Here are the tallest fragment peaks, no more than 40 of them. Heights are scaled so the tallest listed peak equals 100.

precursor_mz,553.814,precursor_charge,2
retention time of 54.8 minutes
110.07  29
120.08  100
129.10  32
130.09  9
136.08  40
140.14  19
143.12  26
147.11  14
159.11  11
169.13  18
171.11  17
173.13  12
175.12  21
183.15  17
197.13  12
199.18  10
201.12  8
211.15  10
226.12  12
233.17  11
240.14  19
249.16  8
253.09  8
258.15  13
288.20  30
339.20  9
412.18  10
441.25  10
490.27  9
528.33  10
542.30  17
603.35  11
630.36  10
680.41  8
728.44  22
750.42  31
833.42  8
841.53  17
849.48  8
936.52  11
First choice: GLSVFISDIR
Estimated confidence: confident, 99%
Lower-ranked matches: nothing close
Chemical formula: C50H83N13O15 | Monoisotopic mass: 1105.6132 Da | Explained intensity: 47% | Bond coverage: 7 of 9 | Measured neutral mass: 1105.613 Da | Stretches of unproven order: G1-L2, S7-D8
What each peak is: 120.08 immonium F | 143.12 a2 | 171.11 b2 | 173.13 int. LS-CO | 175.12 y1 | 201.12 int. LS | 240.14 b3-H2O | 258.15 b3 | 288.20 y2 | 339.20 b4-H2O | 490.27 y4 | 603.35 y5 | 750.42 y6 | 849.48 y7 | 936.52 y8

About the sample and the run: Digested with trypsin. Fragmentation used: HCD.